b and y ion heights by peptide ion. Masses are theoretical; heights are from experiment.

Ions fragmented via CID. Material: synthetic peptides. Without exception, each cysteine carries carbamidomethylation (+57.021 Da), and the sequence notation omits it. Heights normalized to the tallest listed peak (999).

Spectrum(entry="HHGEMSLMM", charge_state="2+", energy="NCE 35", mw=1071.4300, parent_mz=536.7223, data=[(150.058, 2, "y1"), (231.098, 5, "b4^2"), (275.125, 37, "b2"), (281.099, 290, "y2"), (332.147, 12, "b3"), (340.134, 16, "b6^2"), (394.183, 31, "y3"), (396.677, 450, "b7^2"), (461.189, 37, "b4"), (462.197, 999, "b8^2"), (468.193, 11, "y8^2"), (481.215, 61, "y4"), (592.230, 59, "b5"), (612.255, 24, "y5"), (679.262, 57, "b6"), (741.298, 4, "y6"), (792.346, 759, "b7"), (798.319, 17, "y7"), (923.386, 367, "b8"), (935.378, 1, "y8")])

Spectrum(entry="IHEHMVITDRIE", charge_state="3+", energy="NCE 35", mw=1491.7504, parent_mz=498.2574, data=[(148.060, 117, "y1"), (209.126, 2, "y3^2"), (251.150, 52, "b2"), (259.130, 20, "b4^2"), (261.145, 17, "y2"), (266.640, 2, "y4^2"), (317.164, 52, "y5^2"), (324.650, 129, "b5^2"), (374.184, 504, "b6^2"), (380.193, 31, "b3"), (417.246, 113, "y3"), (423.240, 65, "y7^2"), (430.726, 320, "b7^2"), (481.250, 182, "b8^2"), (488.760, 130, "y8^2"), (517.252, 145, "b4"), (532.273, 152, "y4"), (538.763, 24, "b9^2"), (557.290, 23, "y9^2"), (616.814, 54, "b10^2"), (621.811, 141, "y10^2"), (633.320, 999, "y5"), (648.292, 154, "b5"), (690.340, 138, "y11^2"), (746.404, 516, "y6"), (747.361, 407, "b6"), (845.473, 67, "y7"), (860.445, 19, "b7"), (976.513, 13, "y8"), (1113.572, 2, "y9")])

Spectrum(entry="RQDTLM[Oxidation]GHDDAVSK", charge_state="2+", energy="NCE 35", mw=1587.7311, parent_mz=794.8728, data=[(234.145, 46, "y2"), (285.167, 60, "b2"), (333.213, 109, "y3"), (386.185, 14, "y7^2"), (400.194, 306, "b3"), (404.250, 547, "y4"), (478.224, 7, "b8^2"), (501.242, 67, "b4"), (519.277, 476, "y5"), (535.738, 95, "b9^2"), (593.251, 451, "b10^2"), (595.280, 56, "y11^2"), (614.326, 190, "b5"), (628.770, 999, "b11^2"), (634.304, 106, "y6"), (652.793, 36, "y12^2"), (678.304, 833, "b12^2"), (716.822, 22, "y13^2"), (721.820, 258, "b13^2"), (761.361, 296, "b6"), (771.363, 57, "y7"), (818.383, 52, "b7"), (828.385, 124, "y8"), (955.441, 143, "b8"), (975.420, 50, "y9"), (1070.468, 568, "b9"), (1088.504, 38, "y10"), (1185.495, 615, "b10"), (1189.552, 296, "y11"), (1256.532, 131, "b11"), (1304.579, 29, "y12"), (1355.601, 335, "b12"), (1432.637, 9, "y13")])

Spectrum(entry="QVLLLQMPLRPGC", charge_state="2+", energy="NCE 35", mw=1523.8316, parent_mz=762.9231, data=[(228.134, 15, "b2"), (236.070, 21, "y2"), (333.123, 280, "y3"), (341.218, 58, "b3"), (350.184, 4, "y6^2"), (415.704, 13, "y7^2"), (454.302, 72, "b4"), (489.224, 271, "y4"), (536.276, 32, "y9^2"), (567.386, 131, "b5"), (592.818, 58, "y10^2"), (602.308, 65, "y5"), (645.392, 55, "b11^2"), (649.360, 211, "y11^2"), (695.445, 188, "b6"), (699.361, 999, "y6"), (826.486, 366, "b7"), (830.401, 396, "y7"), (923.538, 21, "b8"), (958.460, 332, "y8"), (1036.622, 135, "b9"), (1071.544, 236, "y9"), (1184.628, 119, "y10"), (1192.724, 490, "b10"), (1289.776, 1, "b11"), (1297.712, 276, "y11"), (1346.798, 7, "b12")])